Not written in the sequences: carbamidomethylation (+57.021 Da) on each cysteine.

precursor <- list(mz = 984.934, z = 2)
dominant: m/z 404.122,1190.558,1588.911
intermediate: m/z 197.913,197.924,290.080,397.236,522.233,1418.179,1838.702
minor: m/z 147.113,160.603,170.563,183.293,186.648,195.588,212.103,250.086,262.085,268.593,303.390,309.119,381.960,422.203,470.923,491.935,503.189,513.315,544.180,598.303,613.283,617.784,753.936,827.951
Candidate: CENVFEPNAMALATCNK
Assignment confidence: 90%
Modified residues: only the fixed ones | Elemental formula: C81H129N23O28S3 | Monoisotopic mass: 1967.8540 Da | Explained intensity: 34% | Bonds covered: 6 of 16 | Order not fixed by the main ion series: C1-E2, F5-E6, P7-A13, T14-N16
Assignments: 147.113 [y1], 262.085 [a2], 290.080 [b2], 404.122 [b3], 503.189 [b4], 522.233 [y4], 598.303 [int(PNAMAL)], 1190.558 [y11]

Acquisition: The sample originates from Schistosoma mansoni. Experimental condition: material: esophageal fragment of adult worm; time: adult, 45 days after mouse infection. Digested with trypsin. The peptides were measured on Q Exactive HF.